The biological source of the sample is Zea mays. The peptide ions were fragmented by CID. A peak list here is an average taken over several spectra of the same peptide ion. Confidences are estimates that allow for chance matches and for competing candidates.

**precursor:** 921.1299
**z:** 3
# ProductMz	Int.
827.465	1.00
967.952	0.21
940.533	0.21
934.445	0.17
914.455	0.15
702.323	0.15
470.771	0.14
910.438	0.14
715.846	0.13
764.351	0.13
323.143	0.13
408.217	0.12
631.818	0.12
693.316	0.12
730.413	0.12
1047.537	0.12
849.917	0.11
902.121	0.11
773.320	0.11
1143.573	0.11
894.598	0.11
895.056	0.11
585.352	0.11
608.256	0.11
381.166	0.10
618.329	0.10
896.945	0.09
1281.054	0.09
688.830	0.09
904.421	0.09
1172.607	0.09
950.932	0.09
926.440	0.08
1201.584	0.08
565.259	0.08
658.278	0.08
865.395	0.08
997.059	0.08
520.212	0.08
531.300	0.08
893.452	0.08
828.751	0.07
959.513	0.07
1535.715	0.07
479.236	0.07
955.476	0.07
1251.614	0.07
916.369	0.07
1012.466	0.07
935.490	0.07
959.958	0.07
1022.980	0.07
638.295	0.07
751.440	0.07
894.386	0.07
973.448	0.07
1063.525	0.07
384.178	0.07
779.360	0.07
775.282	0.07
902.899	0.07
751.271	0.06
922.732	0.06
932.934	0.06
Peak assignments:
730.41: y6
827.47: y7
940.53: y8
470.77: y8++
914.46: y17++
1063.53: y21++
902.12: y27+++
565.26: b6
693.32: b8
764.35: b9
934.45: b11
1047.54: b12
1535.72: b17
Proposed peptide: GVSYASAGAGILDSTNAGNN[+0.9840]IPLSQQVR
Confidence: long shot, 35%
Next best: GVSYASAGAGILDSTNAGN[+0.9840]NIPLSQQVR - long shot, 30%; GVSYASAGAGILDSTN[+0.9840]AGNNIPLSQQVR - long shot, 20%